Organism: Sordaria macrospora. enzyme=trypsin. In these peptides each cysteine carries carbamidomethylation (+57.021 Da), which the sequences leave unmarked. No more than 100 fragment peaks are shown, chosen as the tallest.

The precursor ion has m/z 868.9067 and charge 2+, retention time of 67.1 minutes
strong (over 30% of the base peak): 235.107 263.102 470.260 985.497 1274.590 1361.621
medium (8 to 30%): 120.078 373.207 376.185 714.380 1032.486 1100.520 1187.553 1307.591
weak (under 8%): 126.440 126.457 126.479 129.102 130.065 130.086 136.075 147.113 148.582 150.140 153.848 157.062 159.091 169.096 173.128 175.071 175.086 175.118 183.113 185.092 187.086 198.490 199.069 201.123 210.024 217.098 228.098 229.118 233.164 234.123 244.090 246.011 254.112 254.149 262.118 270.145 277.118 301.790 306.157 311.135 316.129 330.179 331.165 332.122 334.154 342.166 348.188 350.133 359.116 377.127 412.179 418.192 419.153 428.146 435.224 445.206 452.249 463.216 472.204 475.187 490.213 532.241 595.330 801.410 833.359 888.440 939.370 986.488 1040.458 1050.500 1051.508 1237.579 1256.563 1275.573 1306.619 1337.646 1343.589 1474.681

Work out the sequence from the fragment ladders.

Taking the precursor at m/z 868.9067 with its charge of 2+, we get a neutral mass of 1735.799 Da.

Starting from water plus a proton (19.018), the y series reads from the C-terminus:
y1 147.113: +128.095 = K
y3 373.207: +226.094 = possibly E + P
y4 470.260: +97.053 = P
y6 714.380: +244.120 = possibly F + P, or L/I + M
y7 801.410: +87.030 = S
y8 888.440: +87.030 = S
y9 985.497: +97.057 = P
y10 1100.520: +115.023 = D
y11 1187.553: +87.033 = S
y12 1274.590: +87.037 = S
y13 1361.621: +87.031 = S
Last y ion to whole peptide (MH+): 375.19 = an unassigned stretch

b series | from N-terminus | start H+ (1.007):
b2 263.102: +262.095 = possibly D + F, or M + M
b3 376.185: +113.083 = L/I
b4 463.216: +87.031 = S

Result: (262.095 Da)LSSSDPSS(244.120 Da)P(226.094 Da)K, incomplete where a mass is shown. L = Leu or Ile.

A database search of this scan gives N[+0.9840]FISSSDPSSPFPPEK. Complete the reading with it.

The gap of 262.095 is N[+0.9840]F, calculated 262.095.
The gap of 244.120 is PF, calculated 244.121.
The gap of 226.094 is PE, calculated 226.095.
Whole peptide: calculated 1735.794 Da, measured 1735.799.

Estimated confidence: very high
Fragment ions: y_1 (147.113), y_3 (373.207), y_4 (470.260), y_6 (714.380), y_7 (801.410), y_8 (888.440), y_9 (985.497), y_10 (1100.520), y_11 (1187.553), y_12 (1274.590), y_13 (1361.621), b_2 (263.102), b_3 (376.185), b_4 (463.216), y_1-H2O (129.102), y_1-NH3 (130.086), y_4-H2O (452.249), y_12-H2O (1256.563), b_4-H2O (445.206), b_5-H2O (532.241), a_2 (235.107), a_3 (348.188), a_4 (435.224), IS-CO internal (173.128), SS internal (175.071), IS-H2O internal (183.113), PS internal (185.092), IS internal (201.123), SSSD internal (377.127)